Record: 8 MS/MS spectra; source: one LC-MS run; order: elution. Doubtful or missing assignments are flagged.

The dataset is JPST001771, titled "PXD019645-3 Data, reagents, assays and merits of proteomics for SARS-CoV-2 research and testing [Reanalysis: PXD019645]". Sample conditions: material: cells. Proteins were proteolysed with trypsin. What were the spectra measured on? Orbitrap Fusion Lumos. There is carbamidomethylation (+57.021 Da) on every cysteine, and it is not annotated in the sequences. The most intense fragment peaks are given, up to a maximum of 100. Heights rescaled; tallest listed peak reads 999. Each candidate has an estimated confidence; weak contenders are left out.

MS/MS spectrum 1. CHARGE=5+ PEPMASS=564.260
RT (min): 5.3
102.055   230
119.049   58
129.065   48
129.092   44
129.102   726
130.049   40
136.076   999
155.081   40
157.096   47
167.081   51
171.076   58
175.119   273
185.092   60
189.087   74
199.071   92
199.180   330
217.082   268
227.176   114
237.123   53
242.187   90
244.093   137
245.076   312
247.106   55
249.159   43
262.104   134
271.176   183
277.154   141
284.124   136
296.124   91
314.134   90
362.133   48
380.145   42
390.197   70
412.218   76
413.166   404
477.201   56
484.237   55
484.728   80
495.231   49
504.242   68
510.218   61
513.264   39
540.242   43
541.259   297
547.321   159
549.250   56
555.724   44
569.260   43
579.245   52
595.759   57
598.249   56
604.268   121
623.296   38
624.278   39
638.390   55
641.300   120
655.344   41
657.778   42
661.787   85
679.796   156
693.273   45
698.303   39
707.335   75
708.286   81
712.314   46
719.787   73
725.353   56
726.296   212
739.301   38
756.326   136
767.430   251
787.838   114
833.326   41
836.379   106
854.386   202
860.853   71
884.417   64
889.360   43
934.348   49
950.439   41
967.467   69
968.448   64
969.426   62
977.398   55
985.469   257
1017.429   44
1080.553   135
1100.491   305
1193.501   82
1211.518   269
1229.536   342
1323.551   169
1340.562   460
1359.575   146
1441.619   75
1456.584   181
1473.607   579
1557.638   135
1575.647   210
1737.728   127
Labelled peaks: y2 (262.104), y3 (390.197), y4 (504.242), y5 (641.300), y6 (756.326), y7 (884.417), y8 (985.469), y9 (1100.491), y10 (1229.536), y11++ (679.796), y12 (1473.607), y13++ (787.838), y14 (1737.728), y16++ (977.398), b2 (227.176), b6 (638.390), b7 (767.430), b10 (1080.553), y2-H2O (244.093), y2-NH3 (245.076), y5-H2O (623.296), y5-NH3 (624.278), y6-NH3 (739.301), y8-H2O (967.467), y8-NH3 (968.448), y8-H2O++ (484.237), y8-NH3++ (484.728), y10-H2O (1211.518), y11-H2O (1340.562), y12-NH3 (1456.584), y13-NH3 (1557.638), y14-NH3++ (860.853), y17-NH3++ (1017.429), a2 (199.180), internal PG (155.081), internal PS-CO (157.096), internal PS-H2O (167.081), internal PS (185.092), internal SE-CO (189.087), internal SE-H2O (199.071), internal SE (217.082), internal LK (242.187), internal PGE (284.124), internal EPS-H2O (296.124), internal EPS (314.134), internal SEY-H2O (362.133), internal SEY (380.145), internal KPGE (412.218), internal PGEE (413.166), internal PSEY (477.201), internal KDHN (495.231), internal PGEEP (510.218), internal PSEYTD (693.273), E immonium (102.055), Y immonium (136.076)
Call: LLKPGEEPSEYTDEEDTKDHNKQD
Est. probability: 0.99
PTMs: none
Order taken from the database: K3-E6, S9-E10, Q23-D24

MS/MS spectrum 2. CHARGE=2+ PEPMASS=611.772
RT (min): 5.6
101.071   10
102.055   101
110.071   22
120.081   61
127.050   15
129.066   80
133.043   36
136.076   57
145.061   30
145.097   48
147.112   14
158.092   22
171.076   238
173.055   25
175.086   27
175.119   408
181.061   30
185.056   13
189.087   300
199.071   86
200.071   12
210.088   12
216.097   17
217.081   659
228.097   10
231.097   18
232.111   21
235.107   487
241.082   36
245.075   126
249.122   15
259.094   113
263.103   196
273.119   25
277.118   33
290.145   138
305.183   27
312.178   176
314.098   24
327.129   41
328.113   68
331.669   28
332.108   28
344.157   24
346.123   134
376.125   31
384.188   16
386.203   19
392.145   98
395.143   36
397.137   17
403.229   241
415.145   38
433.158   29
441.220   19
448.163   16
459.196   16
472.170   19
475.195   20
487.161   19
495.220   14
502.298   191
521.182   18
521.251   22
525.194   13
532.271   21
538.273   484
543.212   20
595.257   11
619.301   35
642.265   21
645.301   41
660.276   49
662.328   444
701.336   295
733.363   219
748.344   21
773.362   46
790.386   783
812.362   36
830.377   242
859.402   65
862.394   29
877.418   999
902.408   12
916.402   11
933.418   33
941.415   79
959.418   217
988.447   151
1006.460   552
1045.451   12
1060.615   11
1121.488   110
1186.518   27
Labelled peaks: y1 (175.119), y2 (290.145), y3 (403.229), y4 (502.298), y5 (662.328), y5++ (331.669), y6 (733.363), y7 (790.386), y8 (877.418), y9 (1006.460), y10 (1121.488), b2 (217.081), b3 (346.123), b4 (433.158), y1-NH3 (158.092), y2-NH3 (273.119), y3-NH3 (386.203), y5-NH3 (645.301), y7-NH3 (773.362), y8-H2O (859.402), y9-H2O (988.447), y9-NH3++ (495.220), b2-H2O (199.071), b3-H2O (328.113), b4-H2O (415.145), b5-H2O (472.170), a2 (189.087), internal GA-CO (101.071), internal SG-H2O (127.050), internal GA (129.066), internal SG (145.061), internal SGA (216.097), internal DE (245.075), internal DES-H2O (314.098), internal DES (332.108), internal SGAC (376.125), E immonium (102.055), C(cam) immonium (133.043)
Call: TDESGACVIDR
Est. probability: 0.99
PTMs: only the fixed ones
Order taken from the database: none

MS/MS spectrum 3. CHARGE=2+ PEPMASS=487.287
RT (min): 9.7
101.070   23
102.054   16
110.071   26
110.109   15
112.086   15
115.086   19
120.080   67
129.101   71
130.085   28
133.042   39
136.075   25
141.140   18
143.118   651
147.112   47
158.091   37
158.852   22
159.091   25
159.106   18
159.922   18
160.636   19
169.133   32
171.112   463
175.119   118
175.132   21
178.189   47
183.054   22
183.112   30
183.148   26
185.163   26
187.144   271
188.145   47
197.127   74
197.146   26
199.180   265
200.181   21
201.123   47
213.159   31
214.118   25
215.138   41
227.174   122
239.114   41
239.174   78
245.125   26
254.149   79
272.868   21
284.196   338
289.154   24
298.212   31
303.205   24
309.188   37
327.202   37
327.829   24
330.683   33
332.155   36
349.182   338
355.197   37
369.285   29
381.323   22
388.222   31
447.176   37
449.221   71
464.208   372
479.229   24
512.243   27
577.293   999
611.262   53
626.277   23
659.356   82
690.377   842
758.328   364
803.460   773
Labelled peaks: y1 (175.119), y3 (349.182), y4 (464.208), y5 (577.293), y6 (690.377), y7 (803.460), b2 (171.112), b3 (284.196), y1-NH3 (158.091), y2-NH3 (245.125), y3-NH3 (332.155), a2 (143.118), internal VL-CO (185.163), internal LL-CO (199.180), internal VL (213.159), internal LL (227.174), R-NH3 immonium (112.086)
Call: AVLLLDSSR
Est. probability: 0.99
PTMs: none
Order taken from the database: A1-V2

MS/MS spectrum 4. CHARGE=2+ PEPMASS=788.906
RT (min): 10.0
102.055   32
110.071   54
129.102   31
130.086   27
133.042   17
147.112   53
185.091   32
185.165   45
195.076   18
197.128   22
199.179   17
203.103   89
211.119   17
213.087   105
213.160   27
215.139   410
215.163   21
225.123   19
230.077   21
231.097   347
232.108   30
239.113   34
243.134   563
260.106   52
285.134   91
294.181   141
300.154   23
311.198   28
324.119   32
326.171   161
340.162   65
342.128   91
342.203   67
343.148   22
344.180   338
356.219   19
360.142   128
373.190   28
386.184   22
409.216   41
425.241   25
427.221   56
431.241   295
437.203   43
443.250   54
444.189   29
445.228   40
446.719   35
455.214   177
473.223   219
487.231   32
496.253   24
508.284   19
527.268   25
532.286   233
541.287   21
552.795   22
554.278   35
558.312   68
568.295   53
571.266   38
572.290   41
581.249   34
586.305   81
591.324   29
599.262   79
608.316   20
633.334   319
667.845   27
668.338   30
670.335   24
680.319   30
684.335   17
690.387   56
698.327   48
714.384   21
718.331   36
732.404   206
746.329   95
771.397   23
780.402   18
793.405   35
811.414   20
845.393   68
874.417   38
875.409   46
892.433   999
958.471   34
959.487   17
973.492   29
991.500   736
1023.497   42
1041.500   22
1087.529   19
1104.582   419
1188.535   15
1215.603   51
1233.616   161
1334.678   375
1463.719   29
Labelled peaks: y1 (147.112), y2 (294.181), y3 (431.241), y4 (532.286), y5 (633.334), y6 (732.404), y7 (892.433), y7++ (446.719), y8 (991.500), y8++ (496.253), y9 (1104.582), y9++ (552.795), y10 (1233.616), y11 (1334.678), y11++ (667.845), y12 (1463.719), b2 (243.134), b3 (344.180), b4 (473.223), b5 (586.305), y1-H2O (129.102), y1-NH3 (130.086), y6-H2O (714.384), y7-H2O (874.417), y7-NH3 (875.409), y8-H2O (973.492), y10-H2O++ (608.316), b2-H2O (225.123), b3-H2O (326.171), b4-H2O (455.214), b5-H2O (568.295), a2 (215.139), a4 (445.228), a5 (558.312), internal TT-H2O (185.091), internal LV-CO (185.165), internal TT (203.103), internal TH-CO (211.119), internal ET-H2O (213.087), internal LV (213.160), internal ET (231.097), internal TH (239.113), internal VC (260.106), internal HF (285.134), internal TTH (340.162), internal ETE-H2O (342.128), internal ELV (342.203), internal ETE (360.142), internal LVC (373.190), internal THF (386.184), internal TELV (443.250), internal TTHF (487.231), E immonium (102.055), H immonium (110.071), C(cam) immonium (133.042)
Call: IETELVCVTTHFK
Est. probability: 0.99
PTMs: only the fixed ones
Order taken from the database: none

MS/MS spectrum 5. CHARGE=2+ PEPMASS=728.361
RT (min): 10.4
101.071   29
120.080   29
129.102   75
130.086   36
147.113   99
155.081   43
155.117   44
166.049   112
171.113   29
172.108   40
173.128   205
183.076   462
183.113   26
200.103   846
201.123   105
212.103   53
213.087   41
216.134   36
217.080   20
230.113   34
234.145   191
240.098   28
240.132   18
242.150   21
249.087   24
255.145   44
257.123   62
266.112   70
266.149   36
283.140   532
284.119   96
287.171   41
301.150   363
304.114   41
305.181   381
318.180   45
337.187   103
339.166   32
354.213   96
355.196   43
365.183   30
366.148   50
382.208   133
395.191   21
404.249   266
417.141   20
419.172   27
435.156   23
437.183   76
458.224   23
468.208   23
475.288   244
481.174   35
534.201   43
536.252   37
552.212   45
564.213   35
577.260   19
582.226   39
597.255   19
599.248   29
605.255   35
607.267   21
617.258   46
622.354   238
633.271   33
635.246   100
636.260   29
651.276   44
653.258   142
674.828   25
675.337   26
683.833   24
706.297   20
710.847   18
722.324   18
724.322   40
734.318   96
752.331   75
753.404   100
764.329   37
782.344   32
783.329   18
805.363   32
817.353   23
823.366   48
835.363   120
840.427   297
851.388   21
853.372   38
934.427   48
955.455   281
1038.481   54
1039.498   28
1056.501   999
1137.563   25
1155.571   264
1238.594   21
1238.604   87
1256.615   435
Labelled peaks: y1 (147.113), y2 (234.145), y3 (305.181), y4 (404.249), y5 (475.288), y6 (622.354), y8 (840.427), y9 (955.455), y10 (1056.501), y11 (1155.571), y12 (1256.615), b2 (200.103), b3 (301.150), y1-H2O (129.102), y1-NH3 (130.086), y2-H2O (216.134), y3-H2O (287.171), y11-H2O (1137.563), y12-H2O (1238.604), y13-H2O++ (683.833), b2-NH3 (183.076), b3-H2O (283.140), b4-H2O (382.208), a2 (172.108), internal AV (171.113), internal TV-CO (173.128), internal TV-H2O (183.113), internal TV (201.123), internal QT-H2O (212.103), internal TD (217.080), internal QT (230.113), internal AVA (242.150), internal TDS (304.114), internal FAV (318.180), internal SMF (366.148), internal TDSM (435.156), internal SMFA (437.183), internal DSMF (481.174), Q immonium (101.071), F immonium (120.080)
Call: AQTVTDSMFAVASK
Est. probability: 0.99
PTMs: none
Order taken from the database: A1-Q2, S7-M8

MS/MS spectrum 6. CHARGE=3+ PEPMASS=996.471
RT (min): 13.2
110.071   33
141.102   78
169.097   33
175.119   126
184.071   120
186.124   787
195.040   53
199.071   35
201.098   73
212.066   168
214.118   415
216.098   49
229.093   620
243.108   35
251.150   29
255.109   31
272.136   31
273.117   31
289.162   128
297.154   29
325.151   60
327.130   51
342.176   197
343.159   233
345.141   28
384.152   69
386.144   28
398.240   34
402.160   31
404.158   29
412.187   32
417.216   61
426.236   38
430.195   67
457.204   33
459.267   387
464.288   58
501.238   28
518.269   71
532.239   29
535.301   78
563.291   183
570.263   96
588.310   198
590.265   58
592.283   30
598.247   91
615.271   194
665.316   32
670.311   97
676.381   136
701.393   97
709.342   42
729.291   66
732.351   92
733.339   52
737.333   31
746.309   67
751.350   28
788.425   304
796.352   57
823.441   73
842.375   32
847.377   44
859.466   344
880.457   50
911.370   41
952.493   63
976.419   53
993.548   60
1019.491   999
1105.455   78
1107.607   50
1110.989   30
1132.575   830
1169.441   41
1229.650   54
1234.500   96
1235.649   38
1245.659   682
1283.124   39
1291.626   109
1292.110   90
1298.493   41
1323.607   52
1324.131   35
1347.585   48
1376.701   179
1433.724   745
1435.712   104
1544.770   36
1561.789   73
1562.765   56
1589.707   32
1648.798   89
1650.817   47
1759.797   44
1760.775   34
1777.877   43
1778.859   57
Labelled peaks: y1 (175.119), y3 (417.216), y4 (518.269), y5 (665.316), y6 (796.352), y7 (911.370), y9 (1169.441), y10 (1298.493), y18++ (1110.989), y23++ (1323.607), b2 (229.093), b3 (342.176), y4-NH3 (501.238), y8-CH4SO (976.419), y9-CH4SO (1105.455), y10-CH4SO (1234.500), y11-CH4SO (1347.585), y15-CH4SO (1759.797), b2-NH3 (212.066), b3-NH3 (325.151), a2 (201.098), H immonium (110.071)
Call: NNIPASGLHLFGINQLEEEDMM[Oxidation]TNQR
Est. probability: 0.80
Next best: NNIPASGLHLFGINQLEEEDM[Oxidation]MTNQR, 0.05

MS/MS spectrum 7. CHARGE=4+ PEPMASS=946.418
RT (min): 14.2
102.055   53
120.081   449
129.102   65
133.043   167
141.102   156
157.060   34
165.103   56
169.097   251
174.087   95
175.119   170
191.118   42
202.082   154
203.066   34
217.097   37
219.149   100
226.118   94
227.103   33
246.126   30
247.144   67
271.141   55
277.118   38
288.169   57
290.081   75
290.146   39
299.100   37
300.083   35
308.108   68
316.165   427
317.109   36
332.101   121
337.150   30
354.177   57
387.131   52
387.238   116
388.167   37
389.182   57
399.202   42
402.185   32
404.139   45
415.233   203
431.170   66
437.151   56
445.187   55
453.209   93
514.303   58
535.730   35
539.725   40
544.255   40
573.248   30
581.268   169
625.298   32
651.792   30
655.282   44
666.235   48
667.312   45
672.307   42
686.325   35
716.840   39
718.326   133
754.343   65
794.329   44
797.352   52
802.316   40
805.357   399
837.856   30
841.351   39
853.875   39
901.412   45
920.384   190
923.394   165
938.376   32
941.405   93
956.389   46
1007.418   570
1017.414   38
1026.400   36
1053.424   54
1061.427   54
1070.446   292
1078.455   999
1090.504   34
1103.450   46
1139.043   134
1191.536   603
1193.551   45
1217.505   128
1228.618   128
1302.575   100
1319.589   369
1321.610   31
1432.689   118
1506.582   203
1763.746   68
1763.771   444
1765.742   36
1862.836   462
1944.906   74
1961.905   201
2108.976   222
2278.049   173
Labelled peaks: y1 (175.119), y2 (290.146), y3 (453.209), y4 (581.268), y5 (718.326), y6 (805.357), y7 (920.384), y8 (1007.418), y9 (1078.455), y9++ (539.725), y10 (1191.536), y11 (1319.589), y12 (1432.689), y12++ (716.840), y14++ (853.875), y15 (1763.771), y16 (1862.836), y17 (1961.905), y18 (2108.976), y19++ (1090.504), y20++ (1139.043), b2 (202.082), b3 (317.109), b4 (404.139), b6 (666.235), b7 (794.329), b8 (941.405), b9 (1070.446), b9++ (535.730), b10 (1217.505), b12 (1506.582), b13++ (802.316), y9-NH3 (1061.427), y11-NH3 (1302.575), y11-NH3++ (651.792), y17-NH3 (1944.906), b3-H2O (299.100), b3-NH3 (300.083), b8-H2O (923.394), b9-NH3 (1053.424), a2 (174.087), internal PA-CO (141.102), internal PA (169.097), internal SD (203.066), internal FV-CO (219.149), internal EP (227.103), internal FV (247.144), internal VGN (271.141), internal FE (277.118), internal CE (290.081), internal FC (308.108), internal PAF (316.165), internal GNC (332.101), internal CEP (387.131), internal NCL (388.167), internal PAFV (415.233), internal VGNC (431.170), internal EFC (437.151), internal GNCL (445.187), internal PAFVV (514.303), E immonium (102.055), F immonium (120.081), C(cam) immonium (133.043)
Call: NSDSFDKFEFCEPAFVVGNCLQIASDSHQYDR
Est. probability: 0.99
PTMs: only the fixed ones
Order taken from the database: N1-S2, F5-D6, C11-E12, N19-C20

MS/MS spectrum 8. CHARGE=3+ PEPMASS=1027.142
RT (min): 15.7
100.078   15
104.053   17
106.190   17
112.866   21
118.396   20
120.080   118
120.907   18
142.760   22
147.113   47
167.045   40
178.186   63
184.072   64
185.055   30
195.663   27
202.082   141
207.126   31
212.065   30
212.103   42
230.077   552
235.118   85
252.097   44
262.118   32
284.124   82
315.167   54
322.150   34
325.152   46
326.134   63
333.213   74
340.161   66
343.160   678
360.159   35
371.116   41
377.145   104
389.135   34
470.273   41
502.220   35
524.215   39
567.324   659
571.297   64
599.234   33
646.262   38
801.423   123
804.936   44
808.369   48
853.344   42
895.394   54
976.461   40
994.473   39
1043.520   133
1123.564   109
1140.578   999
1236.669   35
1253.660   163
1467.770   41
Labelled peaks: y1 (147.113), y3 (333.213), y4 (470.273), y5 (567.324), y7 (801.423), y9 (1043.520), y10 (1140.578), y11 (1253.660), b2 (230.077), b3 (343.160), b2-H2O (212.065), b3-H2O (325.152), b3-NH3 (326.134), a2 (202.082), a3 (315.167), internal PH-CO (207.126), internal PN (212.103), internal PH (235.118), internal FN (262.118), internal PHS (322.150), internal PNQ (340.161), internal DLM (360.159), internal DFN (377.145), internal DFNF (524.215), M immonium (104.053), F immonium (120.080)
Call: NDLMDGDTLDFNFDNVLPNQSFPHSVK
Est. probability: 0.90
PTMs: none
Order taken from the database: N1-D2, M4-V16, N19-Q20, S21-F22, S25-V26